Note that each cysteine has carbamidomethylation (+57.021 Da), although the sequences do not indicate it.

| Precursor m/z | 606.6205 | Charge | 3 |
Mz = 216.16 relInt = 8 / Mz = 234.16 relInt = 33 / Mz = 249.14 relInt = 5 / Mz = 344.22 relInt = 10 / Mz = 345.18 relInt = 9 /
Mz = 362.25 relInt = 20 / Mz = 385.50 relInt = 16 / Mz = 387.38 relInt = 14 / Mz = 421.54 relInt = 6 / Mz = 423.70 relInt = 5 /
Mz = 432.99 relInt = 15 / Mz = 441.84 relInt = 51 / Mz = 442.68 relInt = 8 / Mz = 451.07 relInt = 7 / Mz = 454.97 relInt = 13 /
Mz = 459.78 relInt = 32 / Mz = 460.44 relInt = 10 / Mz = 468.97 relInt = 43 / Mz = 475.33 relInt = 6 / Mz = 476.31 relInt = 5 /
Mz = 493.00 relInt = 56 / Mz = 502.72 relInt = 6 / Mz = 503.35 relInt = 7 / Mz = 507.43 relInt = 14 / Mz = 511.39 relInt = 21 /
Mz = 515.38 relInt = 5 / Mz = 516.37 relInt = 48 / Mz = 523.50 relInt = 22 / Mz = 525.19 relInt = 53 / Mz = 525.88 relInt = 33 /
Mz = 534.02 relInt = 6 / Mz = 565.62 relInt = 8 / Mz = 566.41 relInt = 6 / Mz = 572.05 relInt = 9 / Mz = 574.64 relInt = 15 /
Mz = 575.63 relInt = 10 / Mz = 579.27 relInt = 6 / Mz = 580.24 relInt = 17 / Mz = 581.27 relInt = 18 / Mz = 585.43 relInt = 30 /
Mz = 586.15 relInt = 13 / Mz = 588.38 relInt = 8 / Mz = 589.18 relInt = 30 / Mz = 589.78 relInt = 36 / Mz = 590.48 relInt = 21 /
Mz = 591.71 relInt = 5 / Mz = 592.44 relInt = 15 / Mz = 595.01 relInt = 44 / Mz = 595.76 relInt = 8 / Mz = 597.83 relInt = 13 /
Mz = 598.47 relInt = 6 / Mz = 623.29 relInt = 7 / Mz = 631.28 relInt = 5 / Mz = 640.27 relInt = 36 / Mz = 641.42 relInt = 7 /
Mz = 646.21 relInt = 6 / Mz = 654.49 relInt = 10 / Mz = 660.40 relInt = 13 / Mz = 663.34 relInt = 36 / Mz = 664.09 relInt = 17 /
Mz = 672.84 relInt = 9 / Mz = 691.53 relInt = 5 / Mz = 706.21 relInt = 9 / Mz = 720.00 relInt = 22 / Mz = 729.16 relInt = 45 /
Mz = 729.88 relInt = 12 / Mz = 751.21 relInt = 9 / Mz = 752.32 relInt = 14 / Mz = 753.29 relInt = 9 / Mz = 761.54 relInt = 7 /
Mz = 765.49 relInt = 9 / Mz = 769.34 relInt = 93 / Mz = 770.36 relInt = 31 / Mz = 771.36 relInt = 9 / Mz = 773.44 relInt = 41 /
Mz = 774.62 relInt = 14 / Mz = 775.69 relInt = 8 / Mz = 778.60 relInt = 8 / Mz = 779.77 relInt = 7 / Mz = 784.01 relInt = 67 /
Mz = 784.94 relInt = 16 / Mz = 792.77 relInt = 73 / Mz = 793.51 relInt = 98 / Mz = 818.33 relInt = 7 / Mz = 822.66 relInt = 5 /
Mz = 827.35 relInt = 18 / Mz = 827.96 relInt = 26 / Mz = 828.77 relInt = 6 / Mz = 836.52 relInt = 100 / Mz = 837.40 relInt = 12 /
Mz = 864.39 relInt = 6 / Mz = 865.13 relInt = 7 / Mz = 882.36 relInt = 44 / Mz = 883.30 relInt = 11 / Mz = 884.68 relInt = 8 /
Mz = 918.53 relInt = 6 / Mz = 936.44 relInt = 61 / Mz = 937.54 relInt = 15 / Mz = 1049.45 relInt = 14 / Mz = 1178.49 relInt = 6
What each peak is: 216.16 [y2-H2O], 234.16 [y2], 344.22 [y3-H2O], 362.25 [y3], 387.38 [b7++], 441.84 [y7++], 459.78 [b8-H2O++], 468.97 [b8++], 475.33 [y4-H2O], 516.37 [b9-H2O++], 523.50 [y8++], 525.19 [b9++], 580.24 [y9++], 589.78 [b10++], 623.29 [y5-NH3], 640.27 [y5], 641.42 [y5 iso1], 654.49 [b11-H2O++], 660.40 [b6], 663.34 [b11++], 720.00 [b12-H2O++], 729.16 [b12++], 752.32 [y6-NH3], 753.29 [y6-NH3 iso1], 769.34 [y6], 770.36 [y6 iso1], 773.44 [b7], 774.62 [b7 iso1], 784.01 [b13-H2O++], 792.77 [b13++], 827.35 [b14-H2O++], 836.52 [b14++], 864.39 [y7-H2O], 882.36 [y7], 883.30 [y7 iso1], 918.53 [b8-H2O], 936.44 [b8], 937.54 [b8 iso1], 1049.45 [b9], 1178.49 [b10]
Leading candidate: TREGTDLYLEM(+15.99)MQSK (near certain, 99%)
Mods: oxidation on M11
Elemental formula: C75H124N20O28S2
Calculated mass: 1816.8335 Da
Mass error: +3.4 ppm
Intensity explained: 59%
Cleavages seen: 9 of 14
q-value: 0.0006
Source protein: ATP synthase subunit beta, mitochondrial (Tb427.03.1380, Q9GPE9)
Residues: 217-231
Organism: Trypanosoma brucei
Order not fixed by the main ion series: T1-D6

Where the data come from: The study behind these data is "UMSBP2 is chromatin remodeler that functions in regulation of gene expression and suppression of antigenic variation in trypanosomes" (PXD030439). Sampled organism(s): Trypanosoma brucei. Conditions of this sample: material: cell lysate; treatment: affinity pull-down with TbUMSBP2 bait; extract: high-salt eluate, SDS-PAGE gel band, tryptic digest. Enzyme: trypsin. Instrument: LTQ Orbitrap (fragmentation by CID). MS2 resolution: low (0.5 m/z tolerance).